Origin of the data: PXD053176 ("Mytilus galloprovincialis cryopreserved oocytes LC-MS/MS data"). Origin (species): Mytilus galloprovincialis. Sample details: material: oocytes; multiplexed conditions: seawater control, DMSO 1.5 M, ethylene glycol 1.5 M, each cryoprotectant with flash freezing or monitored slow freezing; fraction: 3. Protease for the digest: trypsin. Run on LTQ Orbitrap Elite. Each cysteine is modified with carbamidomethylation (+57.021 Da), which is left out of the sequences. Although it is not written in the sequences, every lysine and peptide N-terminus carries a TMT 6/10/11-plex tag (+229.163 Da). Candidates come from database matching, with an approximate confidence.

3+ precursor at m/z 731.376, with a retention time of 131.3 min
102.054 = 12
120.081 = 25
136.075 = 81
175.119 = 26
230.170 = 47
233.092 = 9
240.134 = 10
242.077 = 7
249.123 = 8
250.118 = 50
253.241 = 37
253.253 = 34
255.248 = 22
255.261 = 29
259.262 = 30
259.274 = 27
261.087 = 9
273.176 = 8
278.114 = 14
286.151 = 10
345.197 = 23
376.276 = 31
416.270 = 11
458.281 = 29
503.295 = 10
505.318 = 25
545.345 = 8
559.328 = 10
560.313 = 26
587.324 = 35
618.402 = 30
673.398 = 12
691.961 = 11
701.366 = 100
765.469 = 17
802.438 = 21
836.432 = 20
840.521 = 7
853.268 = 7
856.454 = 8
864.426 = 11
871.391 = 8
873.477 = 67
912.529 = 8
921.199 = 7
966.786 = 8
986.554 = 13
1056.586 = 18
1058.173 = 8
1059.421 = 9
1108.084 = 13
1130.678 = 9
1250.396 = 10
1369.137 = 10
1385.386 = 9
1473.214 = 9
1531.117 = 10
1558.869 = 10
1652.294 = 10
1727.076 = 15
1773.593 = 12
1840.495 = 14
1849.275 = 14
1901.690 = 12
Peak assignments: 701.366 b4, 136.075 Y immonium, 873.477 y8, 230.170 tag ion, 587.324 b3, 458.281 b2, 175.119 y1, 560.313 y5, 345.197 b1, 802.438 y7, 836.432 a5, 986.554 y9, 673.398 y6, 102.054 E immonium, 864.426 b5, 503.295 y4, 559.328 a3, 286.151 y2-NH3, 856.454 y8-NH3
Putative peptide: DIENYNNNIAELGSLQR [0.99]
Modifications: only the fixed ones
Theoretical neutral mass: 2191.1072 Da
Explained intensity: 45%
Protein: Spectrin beta (MGAL_10B013997, A0A8B6ERW8)
Protein positions: 1286-1302
Protein's organism: Mytilus galloprovincialis
Measured neutral mass: 2191.106 Da